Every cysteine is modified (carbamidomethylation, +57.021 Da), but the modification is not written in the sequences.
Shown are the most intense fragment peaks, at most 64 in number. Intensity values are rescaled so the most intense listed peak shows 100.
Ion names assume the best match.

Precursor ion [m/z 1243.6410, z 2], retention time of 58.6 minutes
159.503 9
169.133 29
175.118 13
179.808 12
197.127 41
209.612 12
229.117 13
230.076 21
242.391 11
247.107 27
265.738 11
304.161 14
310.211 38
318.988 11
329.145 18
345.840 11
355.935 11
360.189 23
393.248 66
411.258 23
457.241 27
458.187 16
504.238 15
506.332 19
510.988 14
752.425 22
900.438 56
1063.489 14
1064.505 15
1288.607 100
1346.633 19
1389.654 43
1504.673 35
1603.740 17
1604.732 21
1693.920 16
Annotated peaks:
175.118,y1
304.161,y2
504.238,y4
900.438,y8
1063.489,y9
1288.607,y12
1389.654,y13
1504.673,y14
1603.740,y15
247.107,b2
360.189,b3
457.241,b4
752.425,b7-18
169.133,int(PV-28)
197.127,int(PV)
310.211,int(IPV)
411.258,int(PVLT)
1604.732,y15 iso1
Call: [+42.0106]-FGIPVLTLVDTPGAYPGLEAEER 80%

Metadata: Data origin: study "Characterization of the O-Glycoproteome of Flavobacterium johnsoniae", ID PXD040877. The specimen is from Flavobacterium johnsoniae UW101. Experimental condition: strain: UW101; material: soluble fraction; extract: SDS-PAGE gel bands, trypsin digest. Digestion enzyme: trypsin. Instrument for these spectra: Orbitrap Fusion Lumos.